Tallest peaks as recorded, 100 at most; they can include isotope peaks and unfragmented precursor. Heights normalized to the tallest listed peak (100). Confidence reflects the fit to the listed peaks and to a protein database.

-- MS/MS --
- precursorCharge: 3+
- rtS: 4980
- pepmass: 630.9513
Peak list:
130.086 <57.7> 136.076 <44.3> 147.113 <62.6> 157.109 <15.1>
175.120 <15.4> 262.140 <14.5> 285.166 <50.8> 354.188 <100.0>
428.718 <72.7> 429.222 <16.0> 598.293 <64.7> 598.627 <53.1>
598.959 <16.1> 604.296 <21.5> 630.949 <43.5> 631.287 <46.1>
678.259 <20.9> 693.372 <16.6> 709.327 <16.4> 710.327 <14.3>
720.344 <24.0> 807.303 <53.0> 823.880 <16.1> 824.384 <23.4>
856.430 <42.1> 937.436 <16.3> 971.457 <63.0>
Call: RQS[Phospho]PEELDYGRFADK
Estimated probability: 99%
Chemical formula: C78H120N23O30P
Precursor error: +0.6 ppm
Share of listed intensity explained: 95%
From protein: Calcineurin-interacting protein 2 (cnp-2, Q9U2D6)
Protein positions: 525-539
Organism: Caenorhabditis elegans
Measured neutral mass: 1889.832 Da
Residues whose order the peaks leave open: R1-Q2, P4-E5, G10-A13
Ion assignments:
mz,ion
130.086,y1-NH3
136.076,immonium Y
147.113,y1
262.140,y2
285.166,b2
354.188,b3-H3PO4
428.718,y7²⁺
429.222,y7²⁺ isotope
598.293,parent-H3PO4³⁺
598.627,parent-H3PO4³⁺ isotope
598.959,parent-H3PO4³⁺ 2nd isotope
630.949,parent³⁺
631.287,parent³⁺ isotope
678.259,b5
693.372,y6
709.327,b6-H3PO4
710.327,b6-H3PO4 isotope
720.344,y12²⁺
807.303,b6
823.880,b14-H3PO4²⁺
824.384,b14-H3PO4²⁺ isotope
856.430,y7
937.436,b8-H3PO4
971.457,y8

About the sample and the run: Species of origin: Caenorhabditis elegans. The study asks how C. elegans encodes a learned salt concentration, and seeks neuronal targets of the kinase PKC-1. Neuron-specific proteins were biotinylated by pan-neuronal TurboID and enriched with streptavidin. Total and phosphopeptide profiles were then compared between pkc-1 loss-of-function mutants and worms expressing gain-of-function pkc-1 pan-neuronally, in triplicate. Sample details: material: whole animals, neuronal proteins labelled by TurboID; genotype: pan-neuronal pkc-1(A160E) gain of function; pan-neuronal TurboID; time: young adult; extract: streptavidin-enriched proteins, phosphopeptides. Peptides were generated by digestion with trypsin. Fragment spectra were generated by HCD and measured on Q Exactive HF.